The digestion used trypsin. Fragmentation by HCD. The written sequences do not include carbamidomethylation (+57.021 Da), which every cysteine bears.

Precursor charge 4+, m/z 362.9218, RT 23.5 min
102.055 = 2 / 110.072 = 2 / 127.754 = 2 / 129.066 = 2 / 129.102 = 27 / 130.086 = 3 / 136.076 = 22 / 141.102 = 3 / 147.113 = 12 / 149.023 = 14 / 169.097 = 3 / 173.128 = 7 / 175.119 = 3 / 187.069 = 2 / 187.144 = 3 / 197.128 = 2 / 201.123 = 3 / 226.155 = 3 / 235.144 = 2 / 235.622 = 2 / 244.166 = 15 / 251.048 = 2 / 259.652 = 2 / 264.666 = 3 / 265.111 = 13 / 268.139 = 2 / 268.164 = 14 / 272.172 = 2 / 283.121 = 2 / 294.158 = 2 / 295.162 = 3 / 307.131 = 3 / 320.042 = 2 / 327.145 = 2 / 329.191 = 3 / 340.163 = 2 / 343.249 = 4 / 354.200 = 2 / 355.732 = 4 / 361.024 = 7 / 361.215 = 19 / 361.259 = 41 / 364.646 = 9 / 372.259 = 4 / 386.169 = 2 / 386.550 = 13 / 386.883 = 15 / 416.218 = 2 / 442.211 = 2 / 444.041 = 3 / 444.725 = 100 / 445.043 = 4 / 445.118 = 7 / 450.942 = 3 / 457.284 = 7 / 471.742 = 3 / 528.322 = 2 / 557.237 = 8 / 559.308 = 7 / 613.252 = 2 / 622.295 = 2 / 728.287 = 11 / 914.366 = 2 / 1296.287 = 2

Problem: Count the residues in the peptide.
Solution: The peptide is 12 residues long.

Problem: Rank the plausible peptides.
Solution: PRDEDDADYKPK
Probability correct: 0.99

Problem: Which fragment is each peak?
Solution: y1 (147.113) | y2 (244.166) | y3 (372.259) | y4++ (268.164) | b5 (613.252) | b5++ (307.131) | b6 (728.287) | b6++ (364.646) | b8 (914.366) | y1-H2O (129.102) | y1-NH3 (130.086) | y2-H2O (226.155) | y4-NH3++ (259.652) | imm(E) (102.055) | imm(Y) (136.076)

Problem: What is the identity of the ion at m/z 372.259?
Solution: m/z 372.259 is due to y3, that is, the last 3 residues (KPK), charge 1+.

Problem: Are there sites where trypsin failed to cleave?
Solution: 1 missed, following R2.

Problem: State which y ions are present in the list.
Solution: y1, y2, y3 and y4.

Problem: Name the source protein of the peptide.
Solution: DNA topoisomerase 1 (Top1, Q9WUL0), residues 141 to 152.